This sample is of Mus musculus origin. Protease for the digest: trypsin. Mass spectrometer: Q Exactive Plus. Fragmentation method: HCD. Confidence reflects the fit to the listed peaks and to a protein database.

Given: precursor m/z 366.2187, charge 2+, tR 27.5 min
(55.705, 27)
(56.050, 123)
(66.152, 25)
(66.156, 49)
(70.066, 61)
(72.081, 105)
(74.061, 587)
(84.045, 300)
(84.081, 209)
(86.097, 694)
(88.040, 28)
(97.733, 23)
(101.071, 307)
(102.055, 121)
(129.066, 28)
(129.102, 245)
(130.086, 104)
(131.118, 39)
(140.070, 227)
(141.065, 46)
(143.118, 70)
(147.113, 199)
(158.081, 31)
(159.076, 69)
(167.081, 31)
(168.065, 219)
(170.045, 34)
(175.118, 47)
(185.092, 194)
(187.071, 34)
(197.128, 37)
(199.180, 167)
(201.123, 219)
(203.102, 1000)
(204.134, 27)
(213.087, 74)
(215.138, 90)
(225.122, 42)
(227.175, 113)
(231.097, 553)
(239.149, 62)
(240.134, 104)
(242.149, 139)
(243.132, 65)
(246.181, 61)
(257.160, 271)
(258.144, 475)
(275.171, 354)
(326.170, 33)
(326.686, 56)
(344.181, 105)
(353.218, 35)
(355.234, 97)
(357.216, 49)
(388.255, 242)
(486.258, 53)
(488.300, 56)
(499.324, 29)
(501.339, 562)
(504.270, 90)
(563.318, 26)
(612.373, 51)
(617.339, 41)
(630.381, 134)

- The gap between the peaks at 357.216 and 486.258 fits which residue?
  The distance between the peaks is 129.042, which fits the residue mass of glutamate (E), 129.043.

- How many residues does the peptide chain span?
  Number of residues: 7.

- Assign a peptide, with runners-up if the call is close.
  TGVVEVK
Confidence: very high, 98%

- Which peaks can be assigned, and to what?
  72.081: V immonium; 74.061: a1; 84.045: E-H2O immonium; 84.081: K-NH3 immonium; 102.055: E immonium; 129.102: y1-H2O; 130.086: y1-NH3; 141.065: b2-H2O; 147.113: y1; 159.076: b2; 240.134: b3-H2O; 246.181: y2; 258.144: b3; 357.216: b4; 486.258: b5; 612.373: y6-H2O; 630.381: y6

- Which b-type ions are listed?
  b2, b3, b4 and b5.

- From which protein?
  Nuclear factor interleukin-3-regulated protein (Nfil3, O08750), residues 413 to 419.

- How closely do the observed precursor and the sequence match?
  m/z (calc) = 366.2185; error = +0.5 ppm.

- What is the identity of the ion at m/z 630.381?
  Identity of m/z 630.381: y6 - the last 6 residues (GVVEVK), charge 1+.